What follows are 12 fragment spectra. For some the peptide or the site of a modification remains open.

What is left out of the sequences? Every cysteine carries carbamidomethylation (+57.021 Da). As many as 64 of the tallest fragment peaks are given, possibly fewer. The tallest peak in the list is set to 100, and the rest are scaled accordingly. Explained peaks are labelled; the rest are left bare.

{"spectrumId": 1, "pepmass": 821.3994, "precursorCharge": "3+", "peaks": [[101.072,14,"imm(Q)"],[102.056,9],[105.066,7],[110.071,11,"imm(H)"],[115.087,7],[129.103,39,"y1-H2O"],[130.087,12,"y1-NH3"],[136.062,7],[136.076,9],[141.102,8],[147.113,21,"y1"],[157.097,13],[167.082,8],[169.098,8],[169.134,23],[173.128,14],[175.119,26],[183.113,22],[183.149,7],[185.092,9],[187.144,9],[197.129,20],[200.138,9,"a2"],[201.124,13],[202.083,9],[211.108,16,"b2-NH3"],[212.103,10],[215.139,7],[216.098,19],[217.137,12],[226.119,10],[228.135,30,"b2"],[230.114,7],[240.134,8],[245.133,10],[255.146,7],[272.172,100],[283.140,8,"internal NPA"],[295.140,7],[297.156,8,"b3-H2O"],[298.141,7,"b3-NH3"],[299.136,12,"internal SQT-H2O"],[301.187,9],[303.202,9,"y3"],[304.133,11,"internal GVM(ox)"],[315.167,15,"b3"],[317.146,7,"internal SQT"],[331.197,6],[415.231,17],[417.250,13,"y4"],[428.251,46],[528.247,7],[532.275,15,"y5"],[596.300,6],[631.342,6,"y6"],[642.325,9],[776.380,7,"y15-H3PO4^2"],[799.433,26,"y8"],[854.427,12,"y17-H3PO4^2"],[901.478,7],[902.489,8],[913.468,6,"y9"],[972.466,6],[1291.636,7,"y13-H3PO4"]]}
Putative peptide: LNSQTIGVM(ox)ITAS(ph)HNPAVDNGVK
Match confidence: favoured
Runners-up: LNSQTIGVM(ox)IT(ph)ASHNPAVDNGVK - outside chance

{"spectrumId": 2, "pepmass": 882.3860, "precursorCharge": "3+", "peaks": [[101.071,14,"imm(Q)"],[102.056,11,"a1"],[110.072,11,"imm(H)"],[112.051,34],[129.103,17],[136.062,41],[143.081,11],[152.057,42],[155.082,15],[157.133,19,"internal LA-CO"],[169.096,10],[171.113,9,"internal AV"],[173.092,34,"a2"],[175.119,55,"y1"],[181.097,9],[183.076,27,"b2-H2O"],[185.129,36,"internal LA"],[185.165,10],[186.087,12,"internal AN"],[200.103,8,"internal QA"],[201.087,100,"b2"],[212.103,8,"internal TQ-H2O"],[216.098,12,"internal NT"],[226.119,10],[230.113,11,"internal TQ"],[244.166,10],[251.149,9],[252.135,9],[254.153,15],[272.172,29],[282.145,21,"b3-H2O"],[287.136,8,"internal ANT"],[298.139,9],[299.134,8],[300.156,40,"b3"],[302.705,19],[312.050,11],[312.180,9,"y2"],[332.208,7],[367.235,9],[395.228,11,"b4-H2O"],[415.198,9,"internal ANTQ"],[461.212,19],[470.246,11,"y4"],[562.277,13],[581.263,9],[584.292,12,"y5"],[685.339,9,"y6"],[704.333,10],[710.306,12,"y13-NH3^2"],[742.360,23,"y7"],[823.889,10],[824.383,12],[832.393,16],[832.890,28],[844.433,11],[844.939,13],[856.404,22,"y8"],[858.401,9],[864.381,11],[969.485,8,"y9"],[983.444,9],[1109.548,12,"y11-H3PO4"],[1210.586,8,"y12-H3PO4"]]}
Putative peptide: EAVLANTQAGSS(ph)QTAS(ph)LNGTNGTHR
Match confidence: outside chance
Runners-up: EAVLANTQAGS(ph)SQTAS(ph)LNGTNGTHR - outside chance; EAVLANT(ph)QAGSSQTAS(ph)LNGTNGTHR - outside chance; EAVLANTQAGSSQT(ph)AS(ph)LNGTNGTHR - outside chance

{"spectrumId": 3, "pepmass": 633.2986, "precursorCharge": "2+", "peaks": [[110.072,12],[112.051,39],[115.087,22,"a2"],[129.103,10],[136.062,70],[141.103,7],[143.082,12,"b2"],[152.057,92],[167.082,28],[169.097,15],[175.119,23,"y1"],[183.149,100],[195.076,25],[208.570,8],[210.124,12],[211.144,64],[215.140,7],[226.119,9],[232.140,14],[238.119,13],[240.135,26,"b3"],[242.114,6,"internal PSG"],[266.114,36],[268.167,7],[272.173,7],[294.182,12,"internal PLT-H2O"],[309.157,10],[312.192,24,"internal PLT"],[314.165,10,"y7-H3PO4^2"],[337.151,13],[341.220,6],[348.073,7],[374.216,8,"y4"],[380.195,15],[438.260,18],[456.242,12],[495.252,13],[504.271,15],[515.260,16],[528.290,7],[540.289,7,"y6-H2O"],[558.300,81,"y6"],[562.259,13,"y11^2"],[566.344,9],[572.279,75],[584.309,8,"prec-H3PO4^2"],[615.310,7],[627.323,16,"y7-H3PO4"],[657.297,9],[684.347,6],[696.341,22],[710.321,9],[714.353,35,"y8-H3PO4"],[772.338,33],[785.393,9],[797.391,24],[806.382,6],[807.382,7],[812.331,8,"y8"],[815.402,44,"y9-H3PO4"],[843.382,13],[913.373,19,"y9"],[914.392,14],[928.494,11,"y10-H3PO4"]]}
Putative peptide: AAPLTSS(ph)PSGAAR
Match confidence: secure
Runners-up: none
Mods: phosphorylation on S7

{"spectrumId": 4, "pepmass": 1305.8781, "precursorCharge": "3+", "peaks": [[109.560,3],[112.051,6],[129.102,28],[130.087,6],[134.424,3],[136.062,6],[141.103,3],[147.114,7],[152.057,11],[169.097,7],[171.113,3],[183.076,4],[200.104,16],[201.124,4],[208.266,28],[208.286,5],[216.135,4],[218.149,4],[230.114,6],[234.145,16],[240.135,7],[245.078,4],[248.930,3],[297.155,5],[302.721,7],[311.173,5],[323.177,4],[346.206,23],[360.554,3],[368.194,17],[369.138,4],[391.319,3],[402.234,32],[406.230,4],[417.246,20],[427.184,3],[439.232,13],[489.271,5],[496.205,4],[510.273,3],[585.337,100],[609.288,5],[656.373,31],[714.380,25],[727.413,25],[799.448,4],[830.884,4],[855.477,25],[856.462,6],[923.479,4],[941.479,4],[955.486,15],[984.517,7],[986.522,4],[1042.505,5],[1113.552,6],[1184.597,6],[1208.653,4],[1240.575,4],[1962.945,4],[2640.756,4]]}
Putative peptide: unassigned

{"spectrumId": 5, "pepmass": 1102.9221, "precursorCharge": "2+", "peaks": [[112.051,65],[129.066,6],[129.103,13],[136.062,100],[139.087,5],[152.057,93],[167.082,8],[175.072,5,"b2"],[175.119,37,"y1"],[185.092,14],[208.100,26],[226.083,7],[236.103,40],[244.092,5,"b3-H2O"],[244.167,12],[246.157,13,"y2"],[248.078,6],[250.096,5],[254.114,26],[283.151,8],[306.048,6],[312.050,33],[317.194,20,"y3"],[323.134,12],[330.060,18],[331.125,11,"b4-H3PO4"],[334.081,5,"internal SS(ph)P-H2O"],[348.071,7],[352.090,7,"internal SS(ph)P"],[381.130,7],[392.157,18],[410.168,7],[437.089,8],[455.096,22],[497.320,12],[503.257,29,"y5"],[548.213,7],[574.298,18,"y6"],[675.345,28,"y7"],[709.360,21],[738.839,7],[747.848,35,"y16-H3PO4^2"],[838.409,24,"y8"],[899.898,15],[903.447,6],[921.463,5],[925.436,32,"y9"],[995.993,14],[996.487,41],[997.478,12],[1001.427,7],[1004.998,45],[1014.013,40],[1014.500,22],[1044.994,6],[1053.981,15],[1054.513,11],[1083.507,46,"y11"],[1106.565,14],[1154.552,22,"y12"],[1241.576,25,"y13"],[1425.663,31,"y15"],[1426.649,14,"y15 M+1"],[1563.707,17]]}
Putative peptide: SSSS(ph)PSS(ph)PSSASASYTAGEAAR
Match confidence: uncertain
Runners-up: SSS(ph)SPSS(ph)PSSASASYTAGEAAR - outside chance; SSSSPS(ph)S(ph)PSSASASYTAGEAAR - outside chance

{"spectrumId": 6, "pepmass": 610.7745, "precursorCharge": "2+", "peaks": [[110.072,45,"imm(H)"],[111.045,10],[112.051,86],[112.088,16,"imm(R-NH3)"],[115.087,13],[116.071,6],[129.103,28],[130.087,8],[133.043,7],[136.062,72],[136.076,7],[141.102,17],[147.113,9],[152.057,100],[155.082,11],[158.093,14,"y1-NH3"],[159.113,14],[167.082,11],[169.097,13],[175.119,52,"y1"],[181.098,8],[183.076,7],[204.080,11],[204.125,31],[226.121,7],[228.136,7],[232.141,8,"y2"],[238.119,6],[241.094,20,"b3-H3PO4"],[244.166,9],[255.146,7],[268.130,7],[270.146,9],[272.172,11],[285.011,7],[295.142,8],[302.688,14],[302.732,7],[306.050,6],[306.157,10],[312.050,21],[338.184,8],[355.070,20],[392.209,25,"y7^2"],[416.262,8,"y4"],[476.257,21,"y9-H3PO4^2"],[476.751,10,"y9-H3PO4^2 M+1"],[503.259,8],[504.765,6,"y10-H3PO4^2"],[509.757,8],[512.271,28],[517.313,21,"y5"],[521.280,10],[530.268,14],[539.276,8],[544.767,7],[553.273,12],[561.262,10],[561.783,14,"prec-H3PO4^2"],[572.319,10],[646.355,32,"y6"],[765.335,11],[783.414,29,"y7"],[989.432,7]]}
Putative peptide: NGS(ph)VHETALGR
Match confidence: secure
Runners-up: none
Mods: phosphorylation on S3

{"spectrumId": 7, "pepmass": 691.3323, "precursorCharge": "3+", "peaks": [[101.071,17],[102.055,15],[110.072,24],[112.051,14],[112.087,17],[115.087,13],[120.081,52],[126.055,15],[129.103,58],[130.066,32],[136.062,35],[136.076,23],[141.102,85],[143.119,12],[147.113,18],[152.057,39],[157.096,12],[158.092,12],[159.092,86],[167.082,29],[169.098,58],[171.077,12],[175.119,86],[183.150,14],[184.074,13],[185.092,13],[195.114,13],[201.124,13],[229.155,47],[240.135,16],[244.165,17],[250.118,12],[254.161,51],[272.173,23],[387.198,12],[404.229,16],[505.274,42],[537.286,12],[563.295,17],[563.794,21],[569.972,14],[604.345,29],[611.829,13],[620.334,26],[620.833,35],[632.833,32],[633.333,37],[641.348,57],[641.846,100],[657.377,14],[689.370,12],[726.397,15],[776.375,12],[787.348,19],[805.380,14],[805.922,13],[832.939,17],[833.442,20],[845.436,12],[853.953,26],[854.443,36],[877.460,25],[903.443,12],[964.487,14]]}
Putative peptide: unidentified

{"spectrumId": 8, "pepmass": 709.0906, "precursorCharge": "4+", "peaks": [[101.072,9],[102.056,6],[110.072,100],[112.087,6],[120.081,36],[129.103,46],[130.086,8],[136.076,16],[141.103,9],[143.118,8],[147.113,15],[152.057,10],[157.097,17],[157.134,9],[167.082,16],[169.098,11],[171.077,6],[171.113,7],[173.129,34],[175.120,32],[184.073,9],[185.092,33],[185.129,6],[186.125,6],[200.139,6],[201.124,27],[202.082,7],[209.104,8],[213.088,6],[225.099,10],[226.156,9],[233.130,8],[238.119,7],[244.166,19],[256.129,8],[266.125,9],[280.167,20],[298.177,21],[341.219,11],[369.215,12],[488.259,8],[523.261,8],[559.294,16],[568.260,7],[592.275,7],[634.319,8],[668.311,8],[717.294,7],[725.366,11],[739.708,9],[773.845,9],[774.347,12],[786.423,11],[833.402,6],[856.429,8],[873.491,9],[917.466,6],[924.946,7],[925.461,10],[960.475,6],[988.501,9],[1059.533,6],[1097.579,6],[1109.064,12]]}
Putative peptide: unknown

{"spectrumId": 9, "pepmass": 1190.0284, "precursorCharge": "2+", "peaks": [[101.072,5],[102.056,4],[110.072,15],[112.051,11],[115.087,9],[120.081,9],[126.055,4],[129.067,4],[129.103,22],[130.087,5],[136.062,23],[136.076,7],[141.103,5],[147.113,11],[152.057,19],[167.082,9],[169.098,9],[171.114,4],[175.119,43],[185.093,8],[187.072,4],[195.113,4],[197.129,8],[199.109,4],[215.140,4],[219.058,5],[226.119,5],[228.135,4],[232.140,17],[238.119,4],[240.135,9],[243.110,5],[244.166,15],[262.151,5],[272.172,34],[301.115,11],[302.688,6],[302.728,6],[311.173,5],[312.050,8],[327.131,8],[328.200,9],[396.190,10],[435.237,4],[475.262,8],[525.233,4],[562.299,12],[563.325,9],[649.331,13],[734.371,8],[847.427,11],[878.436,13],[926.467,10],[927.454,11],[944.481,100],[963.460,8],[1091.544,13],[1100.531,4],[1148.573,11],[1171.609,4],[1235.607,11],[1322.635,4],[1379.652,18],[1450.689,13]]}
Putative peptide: unknown

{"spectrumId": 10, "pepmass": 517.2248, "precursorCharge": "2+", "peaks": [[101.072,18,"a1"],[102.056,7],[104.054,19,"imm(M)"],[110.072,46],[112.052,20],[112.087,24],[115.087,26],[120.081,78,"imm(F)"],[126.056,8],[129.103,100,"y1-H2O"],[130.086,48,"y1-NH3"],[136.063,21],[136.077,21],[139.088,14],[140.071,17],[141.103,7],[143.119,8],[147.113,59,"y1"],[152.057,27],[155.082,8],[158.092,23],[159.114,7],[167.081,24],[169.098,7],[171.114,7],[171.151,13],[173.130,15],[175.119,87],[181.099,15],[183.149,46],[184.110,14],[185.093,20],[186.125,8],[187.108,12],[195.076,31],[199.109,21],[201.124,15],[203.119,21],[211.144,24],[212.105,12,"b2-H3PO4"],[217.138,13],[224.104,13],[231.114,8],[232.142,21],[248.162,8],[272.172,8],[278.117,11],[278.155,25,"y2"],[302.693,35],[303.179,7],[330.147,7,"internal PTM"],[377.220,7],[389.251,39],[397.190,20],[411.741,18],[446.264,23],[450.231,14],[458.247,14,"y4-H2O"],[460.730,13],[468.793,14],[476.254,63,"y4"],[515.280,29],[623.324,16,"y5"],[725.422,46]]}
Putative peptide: QT(ph)TFPTMK
Match confidence: favoured
Runners-up: QTT(ph)FPTMK - outside chance

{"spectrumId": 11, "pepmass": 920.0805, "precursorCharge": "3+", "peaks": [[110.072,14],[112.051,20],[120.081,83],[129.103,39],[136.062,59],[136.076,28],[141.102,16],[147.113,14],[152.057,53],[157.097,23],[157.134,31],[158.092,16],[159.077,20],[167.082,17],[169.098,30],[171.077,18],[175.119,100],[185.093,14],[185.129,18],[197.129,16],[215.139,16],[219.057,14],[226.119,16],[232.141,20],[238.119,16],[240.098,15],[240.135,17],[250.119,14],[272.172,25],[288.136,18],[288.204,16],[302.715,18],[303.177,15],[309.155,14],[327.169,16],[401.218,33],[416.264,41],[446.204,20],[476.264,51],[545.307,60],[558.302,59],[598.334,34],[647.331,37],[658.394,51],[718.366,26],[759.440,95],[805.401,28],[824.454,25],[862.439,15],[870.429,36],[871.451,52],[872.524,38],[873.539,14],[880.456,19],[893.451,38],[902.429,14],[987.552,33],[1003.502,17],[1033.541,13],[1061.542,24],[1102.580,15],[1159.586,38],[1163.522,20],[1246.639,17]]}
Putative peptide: no confident match

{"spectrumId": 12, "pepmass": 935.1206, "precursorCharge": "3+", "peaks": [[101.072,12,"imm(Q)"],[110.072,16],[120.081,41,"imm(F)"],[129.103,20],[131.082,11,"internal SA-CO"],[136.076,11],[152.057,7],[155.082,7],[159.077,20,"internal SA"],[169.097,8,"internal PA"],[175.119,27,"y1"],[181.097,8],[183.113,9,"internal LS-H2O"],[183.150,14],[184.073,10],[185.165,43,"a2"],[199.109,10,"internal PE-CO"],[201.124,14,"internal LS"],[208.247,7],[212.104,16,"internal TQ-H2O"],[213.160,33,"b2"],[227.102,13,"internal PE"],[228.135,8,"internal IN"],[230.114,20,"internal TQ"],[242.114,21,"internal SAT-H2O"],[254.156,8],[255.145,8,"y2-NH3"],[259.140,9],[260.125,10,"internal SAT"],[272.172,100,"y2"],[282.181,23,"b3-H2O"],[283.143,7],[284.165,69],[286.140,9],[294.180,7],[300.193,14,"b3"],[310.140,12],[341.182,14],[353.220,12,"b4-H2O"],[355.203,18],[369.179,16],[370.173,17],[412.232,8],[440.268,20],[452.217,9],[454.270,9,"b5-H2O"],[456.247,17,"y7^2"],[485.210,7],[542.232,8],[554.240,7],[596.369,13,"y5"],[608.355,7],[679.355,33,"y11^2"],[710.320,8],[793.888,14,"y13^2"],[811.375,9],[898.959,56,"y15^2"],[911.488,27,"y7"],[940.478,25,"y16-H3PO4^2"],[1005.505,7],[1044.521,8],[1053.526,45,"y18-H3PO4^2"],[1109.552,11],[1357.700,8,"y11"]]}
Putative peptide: VLSATQPET(ph)PINDALFDWERPAPR
Match confidence: secure
Runners-up: none
Mods: phosphorylation on T9

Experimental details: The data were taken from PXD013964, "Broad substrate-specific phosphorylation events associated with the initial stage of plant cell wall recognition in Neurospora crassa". Sample from Neurospora crassa. Mycelia lysed, reduced, alkylated, trypsin digested, C18 desalted; 200 µg peptides enriched for phosphopeptides by Fe3+-NTA IMAC; label-free LC-MS/MS on Q Exactive (HF) for global and phospho-proteome.